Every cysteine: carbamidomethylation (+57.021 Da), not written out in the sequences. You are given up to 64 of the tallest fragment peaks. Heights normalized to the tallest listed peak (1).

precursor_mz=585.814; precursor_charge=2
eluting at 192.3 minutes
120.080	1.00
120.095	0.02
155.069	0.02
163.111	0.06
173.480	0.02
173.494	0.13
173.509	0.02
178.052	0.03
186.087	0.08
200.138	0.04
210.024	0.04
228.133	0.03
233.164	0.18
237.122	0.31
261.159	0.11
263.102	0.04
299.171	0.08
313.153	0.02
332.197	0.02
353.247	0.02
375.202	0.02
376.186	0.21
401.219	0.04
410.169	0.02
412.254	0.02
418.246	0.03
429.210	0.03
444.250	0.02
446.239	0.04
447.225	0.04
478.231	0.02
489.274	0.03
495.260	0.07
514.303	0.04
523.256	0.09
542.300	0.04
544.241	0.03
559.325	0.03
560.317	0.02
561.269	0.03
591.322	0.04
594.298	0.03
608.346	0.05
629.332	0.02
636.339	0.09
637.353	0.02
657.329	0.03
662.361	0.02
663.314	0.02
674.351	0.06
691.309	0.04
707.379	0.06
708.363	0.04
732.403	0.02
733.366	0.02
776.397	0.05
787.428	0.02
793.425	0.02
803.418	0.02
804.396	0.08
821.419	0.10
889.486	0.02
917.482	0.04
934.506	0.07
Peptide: FLDFIANIFA
Conf.: very high, 99%
Alternatives: none in contention
Molecular formula: C59H83N11O14
Explained intensity: 71%
Bond coverage: 7 of 9
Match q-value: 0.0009
Order not fixed by the main ion series: F1-L2, F9-A10
Matched peaks: 120.080: imm F, 237.122: y2, 376.186: b3, 233.164: a2, 261.159: b2, 821.419: b7, 636.339: b5, 523.256: b4, 186.087: int(AN), 299.171: int(IAN), 804.396: b7-NH3, 934.506: b8, 495.260: a4, 707.379: b6, 608.346: a5, 917.482: b8-NH3, 447.225: y4-NH3, 263.102: int(DF), 446.239: y4-H2O, 200.138: int(NI-CO), 228.133: int(NI), 489.274: int(LDFI), 793.425: a7, 375.202: int(NIF), 332.197: y3-H2O, 803.418: b7-H2O, 412.254: int(IANI)

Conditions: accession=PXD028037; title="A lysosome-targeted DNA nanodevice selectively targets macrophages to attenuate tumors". Derived from Mus musculus. Proteolysis was carried out with trypsin. Fragmentation by HCD; spectra measured on Orbitrap Fusion Lumos.